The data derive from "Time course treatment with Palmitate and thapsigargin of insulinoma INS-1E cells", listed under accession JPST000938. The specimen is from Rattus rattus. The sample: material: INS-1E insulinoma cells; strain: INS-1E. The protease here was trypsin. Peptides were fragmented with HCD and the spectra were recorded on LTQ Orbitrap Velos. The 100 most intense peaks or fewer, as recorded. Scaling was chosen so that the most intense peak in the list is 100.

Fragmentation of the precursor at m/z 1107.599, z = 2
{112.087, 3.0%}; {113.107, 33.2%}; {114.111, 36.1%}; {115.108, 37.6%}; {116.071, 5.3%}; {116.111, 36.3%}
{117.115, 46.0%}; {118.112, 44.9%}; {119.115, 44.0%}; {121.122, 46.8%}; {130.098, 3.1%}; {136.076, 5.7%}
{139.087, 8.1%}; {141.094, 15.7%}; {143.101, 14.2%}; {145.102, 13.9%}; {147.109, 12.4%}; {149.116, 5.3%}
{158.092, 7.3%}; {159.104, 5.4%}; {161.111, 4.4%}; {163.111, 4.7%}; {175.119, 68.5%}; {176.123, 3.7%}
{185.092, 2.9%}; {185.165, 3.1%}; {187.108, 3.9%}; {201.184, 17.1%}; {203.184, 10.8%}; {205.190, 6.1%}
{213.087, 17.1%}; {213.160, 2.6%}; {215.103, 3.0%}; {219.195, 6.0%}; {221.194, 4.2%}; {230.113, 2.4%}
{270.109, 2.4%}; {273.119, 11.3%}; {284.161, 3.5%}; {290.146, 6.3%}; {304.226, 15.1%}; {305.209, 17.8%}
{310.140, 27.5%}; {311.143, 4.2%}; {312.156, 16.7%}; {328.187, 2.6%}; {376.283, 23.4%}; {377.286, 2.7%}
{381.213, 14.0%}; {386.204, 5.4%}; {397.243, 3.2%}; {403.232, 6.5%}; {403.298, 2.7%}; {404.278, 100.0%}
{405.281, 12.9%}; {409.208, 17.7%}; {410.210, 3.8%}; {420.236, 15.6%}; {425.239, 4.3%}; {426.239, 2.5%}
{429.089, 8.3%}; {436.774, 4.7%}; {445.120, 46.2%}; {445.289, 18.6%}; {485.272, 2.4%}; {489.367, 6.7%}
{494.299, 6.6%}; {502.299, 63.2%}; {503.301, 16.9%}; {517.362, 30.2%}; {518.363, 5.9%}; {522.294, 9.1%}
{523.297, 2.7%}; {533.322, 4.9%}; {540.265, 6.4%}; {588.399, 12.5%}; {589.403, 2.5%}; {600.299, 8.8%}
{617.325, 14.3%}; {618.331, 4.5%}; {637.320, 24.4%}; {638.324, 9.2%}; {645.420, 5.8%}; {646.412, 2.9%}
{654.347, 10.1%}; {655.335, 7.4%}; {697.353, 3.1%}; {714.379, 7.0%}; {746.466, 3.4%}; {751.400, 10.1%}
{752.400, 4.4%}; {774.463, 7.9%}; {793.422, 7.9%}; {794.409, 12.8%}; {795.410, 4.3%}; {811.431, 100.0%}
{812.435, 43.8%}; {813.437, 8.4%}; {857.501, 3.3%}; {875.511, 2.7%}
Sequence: (itraq8)-VLAGETLSVNDPPDVLDR 99%
Monoisotopic mass: 2213.1846 Da; Measured neutral mass: 2213.183 Da; Stretches of unproven order: L7-D11
Labelled peaks:
m/z 112.087: Imm-R-NH3
m/z 113.107: reporter
m/z 114.111: reporter
m/z 115.108: reporter
m/z 116.111: reporter
m/z 117.115: reporter
m/z 118.112: reporter
m/z 119.115: reporter
m/z 121.122: reporter
m/z 158.092: y1-NH3
m/z 175.119: y1
m/z 176.123: y1 iso1
m/z 185.092: internal DP-CO
m/z 185.165: internal VL-CO
m/z 187.108: internal SV
m/z 213.087: internal DP
m/z 213.160: internal VL
m/z 215.103: internal DV
m/z 273.119: y2-NH3
m/z 290.146: y2
m/z 305.209: intact tag
m/z 310.140: internal DPP
m/z 311.143: internal DPP iso1
m/z 312.156: internal PDV
m/z 328.187: internal DVL
m/z 376.283: a1
m/z 377.286: a1 iso1
m/z 386.204: y3-NH3
m/z 403.232: y3
m/z 404.278: b1
m/z 405.281: b1 iso1
m/z 409.208: internal PPDV
m/z 410.210: internal PPDV iso1
m/z 425.239: internal PDVL
m/z 426.239: internal PDVL iso1
m/z 485.272: y4-NH3
m/z 489.367: a2
m/z 502.299: y4
m/z 503.301: y4 iso1
m/z 517.362: b2
m/z 518.363: b2 iso1
m/z 522.294: internal PPDVL
m/z 523.297: internal PPDVL iso1
m/z 540.265: internal PDVLD
m/z 588.399: b3
m/z 589.403: b3 iso1
m/z 600.299: y5-NH3
m/z 617.325: y5
m/z 618.331: y5 iso1
m/z 637.320: internal PPDVLD
m/z 638.324: internal PPDVLD iso1
m/z 645.420: b4
m/z 646.412: b4 iso1
m/z 697.353: y6-NH3
m/z 714.379: y6
m/z 746.466: a5
m/z 774.463: b5
m/z 793.422: y7-H2O
m/z 794.409: y7-NH3
m/z 795.410: y7-NH3 iso1
m/z 811.431: y7
m/z 812.435: y7 iso1
m/z 813.437: y7 iso2
m/z 857.501: b6-H2O
m/z 875.511: b6